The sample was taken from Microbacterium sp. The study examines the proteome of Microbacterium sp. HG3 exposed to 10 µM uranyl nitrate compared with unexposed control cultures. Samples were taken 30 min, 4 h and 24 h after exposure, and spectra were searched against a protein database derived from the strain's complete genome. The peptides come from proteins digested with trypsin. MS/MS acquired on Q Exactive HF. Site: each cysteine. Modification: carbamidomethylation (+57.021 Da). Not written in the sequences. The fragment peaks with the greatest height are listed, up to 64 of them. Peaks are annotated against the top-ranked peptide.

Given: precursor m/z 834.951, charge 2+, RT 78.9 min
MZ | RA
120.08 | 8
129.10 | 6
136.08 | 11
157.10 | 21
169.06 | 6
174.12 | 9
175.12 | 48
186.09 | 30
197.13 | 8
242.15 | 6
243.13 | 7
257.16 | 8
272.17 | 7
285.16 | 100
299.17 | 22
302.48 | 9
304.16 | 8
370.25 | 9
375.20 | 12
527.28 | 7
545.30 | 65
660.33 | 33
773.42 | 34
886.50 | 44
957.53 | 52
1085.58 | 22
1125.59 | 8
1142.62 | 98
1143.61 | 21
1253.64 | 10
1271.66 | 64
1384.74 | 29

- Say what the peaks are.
  175.12 y1 +R
304.16 y2 +E
375.20 y3 +A
545.30 y5 +GL
660.33 y6 +D
773.42 y7 +L
886.50 y8 +L
957.53 y9 +A
1085.58 y10 +Q
1142.62 y11 +G
1271.66 y12 +Q[Deamidated]
1384.74 y13 +L
157.10 b2 +VG
285.16 b3 +Q
527.28 b5 +LQ[Deamidated]
1125.59 y11-NH3
1253.64 y12-H2O
129.10 a2
257.16 a3
186.09 int. GQ
242.15 int. QL
243.13 int. LQ[Deamidated]
299.17 int. GQL

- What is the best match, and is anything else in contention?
  VGQLQ[Deamidated]GQALLDGLAER, probability 99%

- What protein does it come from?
  Sugar ABC transporter substrate-binding protein (chvE, A0ACD4B2R9, Microbacterium maritypicum), residues 154 to 169 (shared; other genes: 1).

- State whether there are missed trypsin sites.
  No site was missed.

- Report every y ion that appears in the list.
  y1, y2, y3, y5, y6, y7, y8, y9, y10, y11, y12 and y13.